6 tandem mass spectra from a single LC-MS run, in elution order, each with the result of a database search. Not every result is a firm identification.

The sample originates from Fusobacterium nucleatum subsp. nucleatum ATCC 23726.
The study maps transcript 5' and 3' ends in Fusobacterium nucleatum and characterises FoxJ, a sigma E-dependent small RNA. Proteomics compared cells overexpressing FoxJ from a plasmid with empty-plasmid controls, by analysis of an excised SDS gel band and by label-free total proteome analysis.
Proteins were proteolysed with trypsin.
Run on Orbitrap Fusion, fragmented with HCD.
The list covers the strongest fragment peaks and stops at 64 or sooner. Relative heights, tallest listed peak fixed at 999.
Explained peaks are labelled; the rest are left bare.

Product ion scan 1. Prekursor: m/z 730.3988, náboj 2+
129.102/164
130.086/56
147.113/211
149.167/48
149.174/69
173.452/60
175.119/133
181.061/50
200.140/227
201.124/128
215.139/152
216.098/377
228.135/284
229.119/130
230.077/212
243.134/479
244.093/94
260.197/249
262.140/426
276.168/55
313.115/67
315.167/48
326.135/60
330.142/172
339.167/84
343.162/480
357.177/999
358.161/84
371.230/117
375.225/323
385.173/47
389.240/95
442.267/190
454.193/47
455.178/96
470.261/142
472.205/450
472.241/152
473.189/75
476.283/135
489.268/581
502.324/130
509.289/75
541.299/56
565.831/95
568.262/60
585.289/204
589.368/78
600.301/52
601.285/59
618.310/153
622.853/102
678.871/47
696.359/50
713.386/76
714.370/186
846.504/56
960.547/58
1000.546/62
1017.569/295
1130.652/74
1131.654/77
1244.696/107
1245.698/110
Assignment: no peptide assigned

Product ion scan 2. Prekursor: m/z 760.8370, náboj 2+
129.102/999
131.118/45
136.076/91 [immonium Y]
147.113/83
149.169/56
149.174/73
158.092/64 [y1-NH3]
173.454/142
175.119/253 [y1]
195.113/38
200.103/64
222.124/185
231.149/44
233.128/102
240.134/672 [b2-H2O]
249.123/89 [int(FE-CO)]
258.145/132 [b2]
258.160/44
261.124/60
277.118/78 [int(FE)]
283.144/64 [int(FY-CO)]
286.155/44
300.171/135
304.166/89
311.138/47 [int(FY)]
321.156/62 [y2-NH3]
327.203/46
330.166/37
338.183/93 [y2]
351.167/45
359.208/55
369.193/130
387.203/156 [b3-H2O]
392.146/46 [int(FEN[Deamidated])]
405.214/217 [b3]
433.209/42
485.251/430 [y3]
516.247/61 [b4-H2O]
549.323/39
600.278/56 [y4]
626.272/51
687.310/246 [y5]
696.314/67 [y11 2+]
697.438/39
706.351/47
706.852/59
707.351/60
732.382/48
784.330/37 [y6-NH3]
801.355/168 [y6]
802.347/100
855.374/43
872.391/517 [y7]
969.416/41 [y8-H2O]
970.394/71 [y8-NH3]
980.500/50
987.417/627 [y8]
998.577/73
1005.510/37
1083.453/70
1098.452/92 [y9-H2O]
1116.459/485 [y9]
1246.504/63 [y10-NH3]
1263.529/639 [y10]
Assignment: EKFEN[Deamidated]ANSDFYR
Probability correct: 99%
Mods: deamidation on N5 | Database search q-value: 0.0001

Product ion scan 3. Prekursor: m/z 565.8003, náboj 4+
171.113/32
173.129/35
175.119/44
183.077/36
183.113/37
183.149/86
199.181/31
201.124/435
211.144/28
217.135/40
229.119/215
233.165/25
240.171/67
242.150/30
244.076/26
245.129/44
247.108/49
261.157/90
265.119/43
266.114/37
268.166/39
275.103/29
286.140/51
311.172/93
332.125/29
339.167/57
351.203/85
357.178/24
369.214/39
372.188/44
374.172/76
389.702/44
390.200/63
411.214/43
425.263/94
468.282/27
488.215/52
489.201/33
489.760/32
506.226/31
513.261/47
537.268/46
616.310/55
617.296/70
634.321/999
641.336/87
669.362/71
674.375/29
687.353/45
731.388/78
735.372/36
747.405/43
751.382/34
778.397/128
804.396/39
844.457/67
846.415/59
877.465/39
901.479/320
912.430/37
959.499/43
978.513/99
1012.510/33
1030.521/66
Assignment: no confident match

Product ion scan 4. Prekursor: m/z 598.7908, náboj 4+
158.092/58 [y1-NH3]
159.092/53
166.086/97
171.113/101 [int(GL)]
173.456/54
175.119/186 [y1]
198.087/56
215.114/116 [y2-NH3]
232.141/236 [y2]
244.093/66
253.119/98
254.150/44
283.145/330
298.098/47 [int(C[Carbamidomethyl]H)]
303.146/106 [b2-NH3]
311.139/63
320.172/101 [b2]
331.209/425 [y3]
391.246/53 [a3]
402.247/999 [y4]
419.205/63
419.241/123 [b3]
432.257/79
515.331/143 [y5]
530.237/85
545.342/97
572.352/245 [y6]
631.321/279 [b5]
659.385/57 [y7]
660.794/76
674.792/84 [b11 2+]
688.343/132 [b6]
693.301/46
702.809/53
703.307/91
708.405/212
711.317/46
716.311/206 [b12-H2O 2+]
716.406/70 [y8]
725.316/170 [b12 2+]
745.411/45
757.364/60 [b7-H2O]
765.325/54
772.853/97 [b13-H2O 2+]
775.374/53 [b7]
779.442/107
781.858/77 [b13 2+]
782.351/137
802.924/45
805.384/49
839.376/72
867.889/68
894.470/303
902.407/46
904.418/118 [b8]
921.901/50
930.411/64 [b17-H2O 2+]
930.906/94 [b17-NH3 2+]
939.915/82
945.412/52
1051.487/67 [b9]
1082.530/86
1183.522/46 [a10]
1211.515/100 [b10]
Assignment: YRVPN[Deamidated]GSEFC[Carbamidomethyl]HTLNGSGLAVGR
Probability correct: 98%
Mods: deamidation on N5 and carbamidomethylation on C10 | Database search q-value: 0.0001

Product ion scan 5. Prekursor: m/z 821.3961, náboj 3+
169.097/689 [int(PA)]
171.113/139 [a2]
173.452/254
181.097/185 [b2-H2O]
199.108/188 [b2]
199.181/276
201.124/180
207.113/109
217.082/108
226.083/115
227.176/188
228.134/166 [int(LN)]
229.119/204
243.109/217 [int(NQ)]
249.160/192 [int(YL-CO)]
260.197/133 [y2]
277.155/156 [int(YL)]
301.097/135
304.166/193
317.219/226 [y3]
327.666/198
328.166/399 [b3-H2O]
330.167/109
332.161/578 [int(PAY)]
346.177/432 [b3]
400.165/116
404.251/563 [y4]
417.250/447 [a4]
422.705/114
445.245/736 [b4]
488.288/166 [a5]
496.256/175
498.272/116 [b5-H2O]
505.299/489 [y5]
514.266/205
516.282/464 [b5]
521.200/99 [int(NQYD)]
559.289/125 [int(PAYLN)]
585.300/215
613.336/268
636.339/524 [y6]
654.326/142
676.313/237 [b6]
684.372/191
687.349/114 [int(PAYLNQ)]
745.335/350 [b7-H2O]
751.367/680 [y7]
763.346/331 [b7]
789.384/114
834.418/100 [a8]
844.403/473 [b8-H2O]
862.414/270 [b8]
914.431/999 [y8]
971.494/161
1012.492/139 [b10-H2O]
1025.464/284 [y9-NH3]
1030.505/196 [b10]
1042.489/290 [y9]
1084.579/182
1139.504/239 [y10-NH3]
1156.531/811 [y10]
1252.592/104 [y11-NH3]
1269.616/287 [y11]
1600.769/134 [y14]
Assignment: PTFVAC[Carbamidomethyl]SVPAYLNQYDMTSGLK
Probability correct: 99%
Mods: carbamidomethylation on C6 | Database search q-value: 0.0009

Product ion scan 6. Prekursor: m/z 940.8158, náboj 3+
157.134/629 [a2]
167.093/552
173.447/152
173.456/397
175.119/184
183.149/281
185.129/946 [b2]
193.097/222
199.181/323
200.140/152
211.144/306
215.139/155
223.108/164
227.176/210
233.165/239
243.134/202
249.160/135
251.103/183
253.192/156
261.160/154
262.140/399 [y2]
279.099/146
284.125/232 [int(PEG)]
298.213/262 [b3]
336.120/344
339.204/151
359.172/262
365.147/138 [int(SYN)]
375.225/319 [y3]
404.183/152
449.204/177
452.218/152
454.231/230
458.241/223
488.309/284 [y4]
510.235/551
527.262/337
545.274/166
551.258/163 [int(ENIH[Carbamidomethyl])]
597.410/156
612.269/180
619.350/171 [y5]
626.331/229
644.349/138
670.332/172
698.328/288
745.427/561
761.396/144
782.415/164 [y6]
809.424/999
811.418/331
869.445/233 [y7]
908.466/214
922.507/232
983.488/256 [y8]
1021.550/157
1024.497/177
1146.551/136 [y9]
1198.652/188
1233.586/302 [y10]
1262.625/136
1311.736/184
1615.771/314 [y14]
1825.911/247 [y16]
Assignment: LALFENIH[Carbamidomethyl]PIPEGVSYNSYMLLDK
Probability correct: 75%
Alternatives: something unlisted (confidence 25%)